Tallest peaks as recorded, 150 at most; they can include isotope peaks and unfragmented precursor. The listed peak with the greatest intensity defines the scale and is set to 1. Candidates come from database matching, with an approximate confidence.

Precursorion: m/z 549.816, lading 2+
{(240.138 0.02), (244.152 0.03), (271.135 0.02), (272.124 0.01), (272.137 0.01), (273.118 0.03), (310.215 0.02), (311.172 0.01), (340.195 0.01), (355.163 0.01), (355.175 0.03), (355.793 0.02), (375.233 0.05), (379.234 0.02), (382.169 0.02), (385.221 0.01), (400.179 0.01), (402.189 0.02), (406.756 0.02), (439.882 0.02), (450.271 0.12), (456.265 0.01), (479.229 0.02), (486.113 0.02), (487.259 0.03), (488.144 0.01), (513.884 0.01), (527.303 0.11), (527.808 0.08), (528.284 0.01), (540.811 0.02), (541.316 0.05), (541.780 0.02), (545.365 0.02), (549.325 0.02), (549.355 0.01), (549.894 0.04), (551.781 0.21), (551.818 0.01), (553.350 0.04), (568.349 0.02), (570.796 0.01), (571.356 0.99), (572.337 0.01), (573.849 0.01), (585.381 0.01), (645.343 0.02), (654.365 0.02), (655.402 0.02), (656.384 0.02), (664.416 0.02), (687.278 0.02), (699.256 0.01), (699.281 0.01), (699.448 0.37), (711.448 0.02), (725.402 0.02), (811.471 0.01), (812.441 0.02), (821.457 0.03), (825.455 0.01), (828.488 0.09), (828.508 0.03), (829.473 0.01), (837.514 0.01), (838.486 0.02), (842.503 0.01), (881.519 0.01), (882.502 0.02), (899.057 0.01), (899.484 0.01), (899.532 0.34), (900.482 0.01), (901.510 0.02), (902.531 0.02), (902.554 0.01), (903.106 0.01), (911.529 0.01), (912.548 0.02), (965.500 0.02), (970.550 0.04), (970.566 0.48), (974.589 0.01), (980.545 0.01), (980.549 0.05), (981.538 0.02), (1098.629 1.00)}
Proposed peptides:
* [Carbamidomethyl]-AAAEKPVLSR, probability 0.75
Neutral mass: 1097.617 Da
Annotation:
271.135	b3
272.124	internal AAE
375.233	y3
382.169	b4-H2O
400.179	b4
450.271	y8²⁺
528.284	b5
540.811	p-H2O²⁺
553.350	y5-H2O
571.356	y5
699.448	y6
811.471	y7-NH3
828.488	y7
881.519	y8-H2O
882.502	y8-NH3
899.532	y8
970.566	y9
1098.629	p

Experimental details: The sample was sourced from Caulobacter vibrioides NA1000. Proteins were subjected to digestion with trypsin. The spectra were recorded on timsTOF Pro.